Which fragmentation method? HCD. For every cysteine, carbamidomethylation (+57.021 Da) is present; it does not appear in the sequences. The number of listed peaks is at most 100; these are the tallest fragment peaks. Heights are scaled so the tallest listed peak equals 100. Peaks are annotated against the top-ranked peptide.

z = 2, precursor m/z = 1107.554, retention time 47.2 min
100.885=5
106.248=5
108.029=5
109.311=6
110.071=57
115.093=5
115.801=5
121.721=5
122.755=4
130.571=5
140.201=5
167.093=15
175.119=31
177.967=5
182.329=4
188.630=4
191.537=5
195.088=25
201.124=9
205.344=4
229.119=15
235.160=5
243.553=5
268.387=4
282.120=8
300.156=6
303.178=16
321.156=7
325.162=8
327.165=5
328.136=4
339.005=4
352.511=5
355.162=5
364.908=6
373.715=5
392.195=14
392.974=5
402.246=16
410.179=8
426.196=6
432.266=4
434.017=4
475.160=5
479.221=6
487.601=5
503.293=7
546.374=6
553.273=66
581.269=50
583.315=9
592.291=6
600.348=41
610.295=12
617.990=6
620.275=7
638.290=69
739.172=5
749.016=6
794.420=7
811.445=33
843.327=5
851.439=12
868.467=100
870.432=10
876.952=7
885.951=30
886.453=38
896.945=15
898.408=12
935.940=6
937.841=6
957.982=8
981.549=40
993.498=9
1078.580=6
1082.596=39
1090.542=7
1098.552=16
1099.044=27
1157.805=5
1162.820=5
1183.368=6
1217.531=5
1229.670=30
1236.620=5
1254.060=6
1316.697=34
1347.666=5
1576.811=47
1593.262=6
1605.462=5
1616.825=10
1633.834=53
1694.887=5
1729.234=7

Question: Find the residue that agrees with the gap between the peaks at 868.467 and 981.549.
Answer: The match is leucine or isoleucine (L/I): gap 113.082, residue mass 113.084.

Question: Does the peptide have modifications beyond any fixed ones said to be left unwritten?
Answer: No, none to report.

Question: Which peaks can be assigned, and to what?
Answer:
mz,ion
175.119,y1 +R
303.178,y2 +Q
402.246,y3 +V
503.293,y4 +T
600.348,y5 +P
811.445,y7 +PN
868.467,y8 +G
981.549,y9 +L
1082.596,y10 +T
1229.670,y11 +F
1316.697,y12 +S
1576.811,y14 +PY
1633.834,y15 +G
885.951,y16²⁺ +H
957.982,y18²⁺ +SG
993.498,y19²⁺ +A
229.119,b2 +DL
300.156,b3 +A
581.269,b6 +SGH
638.290,b7 +G
898.408,b9 +PY
583.315,y5-NH3
794.420,y7-NH3
851.439,y8-NH3
876.952,y16-H2O²⁺
426.196,b5-H2O
620.275,b7-H2O
201.124,a2
553.273,a6
610.295,a7
1098.552,precursor-H2O²⁺
1099.044,precursor-NH3²⁺
167.093,int. GH-CO
195.088,int. GH
282.120,int. SGH
110.071,H immonium
886.453,y16²⁺ 13C

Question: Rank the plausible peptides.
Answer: DLASGHGPYSFTLGPNPTVQR
Confidence in the match: 0.99

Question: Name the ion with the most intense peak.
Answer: The peak at m/z 868.467 belongs to y8, i.e. the last 8 residues (GPNPTVQR), charge 1+.

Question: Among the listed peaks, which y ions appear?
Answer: y1, y2, y3, y4, y5, y7, y8, y9, y10, y11, y12, y14, y15, y16, y18 and y19.